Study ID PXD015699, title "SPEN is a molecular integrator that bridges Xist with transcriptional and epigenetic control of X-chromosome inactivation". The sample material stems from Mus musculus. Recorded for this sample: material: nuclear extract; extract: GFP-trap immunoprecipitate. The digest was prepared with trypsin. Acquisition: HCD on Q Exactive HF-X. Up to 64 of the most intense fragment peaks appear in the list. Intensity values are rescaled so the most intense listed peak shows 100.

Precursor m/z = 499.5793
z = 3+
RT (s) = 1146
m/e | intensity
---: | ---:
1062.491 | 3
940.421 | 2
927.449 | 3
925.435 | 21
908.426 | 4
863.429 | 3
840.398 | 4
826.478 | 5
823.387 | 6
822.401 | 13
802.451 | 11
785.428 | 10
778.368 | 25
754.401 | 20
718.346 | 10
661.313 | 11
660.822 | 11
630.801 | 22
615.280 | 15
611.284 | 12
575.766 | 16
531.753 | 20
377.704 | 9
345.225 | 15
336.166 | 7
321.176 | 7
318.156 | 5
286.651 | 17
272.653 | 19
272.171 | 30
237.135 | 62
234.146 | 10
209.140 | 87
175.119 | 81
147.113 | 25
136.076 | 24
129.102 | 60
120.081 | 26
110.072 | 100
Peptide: HVPTHFSQQNSSK (99%)
Modified residues: none | Molecular formula: C64H97N21O21 | Precursor error: -0.5 ppm | Backbone bonds with an ion: 7 of 12 | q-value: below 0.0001 | From protein: Zinc finger protein AEBP2 (Aebp2, Q9Z248) | Stretches of unproven order: H1-V2, P3-H5, S7-Q9
Matched peaks: 110.072 imm H; 120.081 imm F; 129.102 y1-18; 147.113 y1; 209.140 a2; 234.146 y2; 237.135 b2; 286.651 b5^2; 318.156 internal PTH-18; 321.176 y3; 336.166 internal PTH; 531.753 b9^2; 630.801 y11^2; 778.368 y7; 925.435 y8